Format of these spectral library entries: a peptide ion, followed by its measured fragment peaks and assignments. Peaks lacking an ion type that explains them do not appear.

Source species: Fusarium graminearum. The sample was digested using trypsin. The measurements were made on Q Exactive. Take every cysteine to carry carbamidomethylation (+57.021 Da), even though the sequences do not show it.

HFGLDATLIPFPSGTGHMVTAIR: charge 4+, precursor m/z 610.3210
175.120 [7] <y1>
183.150 [2] <internal IP-CO>
185.092 [2] <internal PS>
211.145 [2] <internal IP>
217.134 [38] <internal PF-CO>
224.104 [2] <internal PSG-H2O>
242.114 [2] <internal PSG>
245.129 [14] <internal PF>
257.141 [3] <a2>
285.135 [8] <b2>
288.203 [2] <y2>
324.145 [1] <b3-H2O>
342.156 [2] <b3>
343.162 [2] <internal PSGT>
359.243 [3] <y3>
362.675 [8] <b7-H2O^2>
371.681 [2] <b7^2>
409.549 [4] <y12^3>
414.231 [4] <y7^2>
419.217 [3] <b8-H2O^2>
455.242 [5] <b4>
460.289 [10] <y4>
490.924 [1] <y14^3>
521.779 [9] <y10^2>
537.243 [6] <internal PSGTGH>
552.259 [3] <b5-H2O>
556.288 [4] <y11-H2O^2>
559.359 [12] <y5>
565.294 [19] <y11^2>
570.270 [12] <b5>
587.281 [1] <internal PFPSGT>
604.814 [7] <y12-H2O^2>
605.315 [8] <y12-H2O^2 iso1>
613.309 [2] <a6>
613.821 [100] <y12^2>
623.294 [1] <b6-H2O>
641.305 [12] <b6>
678.352 [2] <y13-H2O^2>
687.356 [12] <y13^2>
690.399 [17] <y6>
714.360 [3] <a7>
724.343 [40] <b7-H2O>
735.883 [12] <y14^2>
742.353 [27] <b7>
810.424 [2] <y7-NH3>
827.452 [16] <y7>
837.430 [16] <b8-H2O>
855.437 [33] <b8>
884.479 [13] <y8>
950.509 [2] <b9-H2O>
968.523 [7] <b9>
985.527 [5] <y9>
1024.531 [1] <y10-H2O>
1042.550 [10] <y10>
1111.574 [2] <y11-H2O>
1112.561 [2] <y11-NH3>
1129.580 [15] <y11>
1208.621 [2] <y12-H2O>
1226.635 [34] <y12>
1373.715 [1] <y13>
Confidence: 99%

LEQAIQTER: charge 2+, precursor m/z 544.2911
84.045 [21] <immonium E-H2O>
86.097 [100] <immonium L/I>
101.072 [42] <immonium Q>
102.056 [10] <immonium E>
157.134 [3] <internal AI-CO>
158.093 [3] <y1-NH3>
172.108 [5] <internal QA-CO>
175.119 [32] <y1>
185.129 [3] <internal AI>
200.103 [8] <internal QA>
215.140 [64] <a2>
231.099 [2] <internal TE>
240.098 [9] <internal EQ-H2O>
242.150 [2] <internal IQ>
243.134 [29] <b2>
258.108 [3] <internal EQ>
258.133 [3] <y4-H2O^2>
304.163 [10] <y2>
311.135 [10] <internal EQA-H2O>
313.187 [4] <internal QAI>
323.679 [4] <y5^2>
329.146 [2] <internal EQA>
359.200 [2] <y6^2>
371.194 [13] <b3>
388.183 [5] <y3-NH3>
405.210 [25] <y3>
414.223 [37] <y7-H2O^2>
423.231 [3] <y7^2>
424.222 [3] <b4-H2O>
442.230 [5] <b4>
515.261 [9] <y4-H2O>
516.243 [10] <y4-NH3>
533.269 [46] <y4>
646.353 [39] <y5>
717.391 [61] <y6>
827.435 [7] <y7-H2O>
828.422 [15] <y7-NH3>
845.450 [70] <y7>
956.471 [4] <y8-H2O>
974.491 [14] <y8>
Confidence: 99%